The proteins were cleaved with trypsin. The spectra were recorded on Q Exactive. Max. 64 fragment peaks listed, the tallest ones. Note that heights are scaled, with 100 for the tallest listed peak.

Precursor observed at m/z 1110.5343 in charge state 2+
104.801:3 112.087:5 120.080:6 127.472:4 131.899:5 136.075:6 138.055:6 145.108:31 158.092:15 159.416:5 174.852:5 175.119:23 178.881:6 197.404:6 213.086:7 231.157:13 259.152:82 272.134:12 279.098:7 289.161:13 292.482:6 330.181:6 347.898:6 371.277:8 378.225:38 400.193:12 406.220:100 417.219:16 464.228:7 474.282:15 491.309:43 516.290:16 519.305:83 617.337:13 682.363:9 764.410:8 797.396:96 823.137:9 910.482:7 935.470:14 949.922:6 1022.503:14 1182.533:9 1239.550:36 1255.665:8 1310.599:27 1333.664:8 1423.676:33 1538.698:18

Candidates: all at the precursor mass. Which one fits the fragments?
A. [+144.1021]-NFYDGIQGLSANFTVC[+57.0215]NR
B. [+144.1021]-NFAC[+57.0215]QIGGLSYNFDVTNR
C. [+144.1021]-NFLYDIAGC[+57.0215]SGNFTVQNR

C

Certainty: firm
Peak annotations: {"112.09": "Imm-R-NH3", "120.08": "Imm-F", "136.08": "Imm-Y", "145.11": "cleaved tag", "158.09": "y(1)-NH3+", "175.12": "y(1)+", "231.16": "a(1)+", "259.15": "b(1)+", "272.13": "y(2)-NH3+", "279.10": "int YD", "289.16": "y(2)+", "378.23": "a(2)+", "400.19": "y(3)-NH3+", "406.22": "b(2)+", "417.22": "y(3)+", "491.31": "a(3)+", "516.29": "y(4)+", "519.31": "b(3)+", "617.34": "y(5)+", "682.36": "b(4)+", "764.41": "y(6)+", "797.40": "b(5)+", "910.48": "b(6)+", "935.47": "y(8)+", "1022.50": "y(9)+", "1182.53": "y(10)+", "1239.55": "y(11)+", "1310.60": "y(12)+", "1423.68": "y(13)+", "1538.70": "y(14)+"}